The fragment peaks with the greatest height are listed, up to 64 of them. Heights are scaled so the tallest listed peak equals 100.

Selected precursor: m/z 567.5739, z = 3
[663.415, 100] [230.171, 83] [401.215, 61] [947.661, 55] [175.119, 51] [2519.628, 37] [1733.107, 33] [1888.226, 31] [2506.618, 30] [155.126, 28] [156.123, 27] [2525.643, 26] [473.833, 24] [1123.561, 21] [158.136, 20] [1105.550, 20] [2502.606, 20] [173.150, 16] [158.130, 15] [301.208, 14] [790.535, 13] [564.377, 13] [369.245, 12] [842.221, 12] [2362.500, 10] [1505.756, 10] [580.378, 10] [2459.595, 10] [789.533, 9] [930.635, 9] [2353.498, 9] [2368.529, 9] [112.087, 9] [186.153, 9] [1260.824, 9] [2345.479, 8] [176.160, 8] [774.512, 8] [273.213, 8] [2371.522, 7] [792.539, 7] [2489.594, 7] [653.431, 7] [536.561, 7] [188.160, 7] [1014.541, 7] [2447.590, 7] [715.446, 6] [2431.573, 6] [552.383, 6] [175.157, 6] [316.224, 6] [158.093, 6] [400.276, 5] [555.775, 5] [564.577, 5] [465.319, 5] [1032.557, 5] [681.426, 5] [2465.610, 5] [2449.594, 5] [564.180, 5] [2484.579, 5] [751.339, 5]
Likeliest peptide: [+229.1629]-RPPT[+79.9663]PC[+57.0215]S[+79.9663]DPER
ID confidence: high
Monoisotopic mass: 1699.6993 Da; Mass error: +0.3 ppm; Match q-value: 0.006; Measured neutral mass: 1699.700 Da
Fragment ions:
b4-H3PO4	663.415
intact tag	230.171
y3	401.215
y1	175.119
b3	580.378
R-NH3 immonium	112.087
a3	552.383
y1-NH3	158.093
b2-H2O	465.319

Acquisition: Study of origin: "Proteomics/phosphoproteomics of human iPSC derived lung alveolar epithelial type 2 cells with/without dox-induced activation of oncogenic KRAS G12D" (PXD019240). Species: Homo sapiens. The sample: strain: iPSC line with NKX2-1 GFP and SFTPC tdTomato reporters; material: iPSC-derived alveolar epithelial type 2 cells; genotype: doxycycline-inducible KRAS G12D in AAVS1; extract: phosphopeptide enrichment; tmt mix: doxycycline vs vehicle. The protease here was trypsin. Data were collected on Q Exactive HF-X. The peak lists were processed by MaxQuant, which moves fragments of known charge to their 1+ m/z.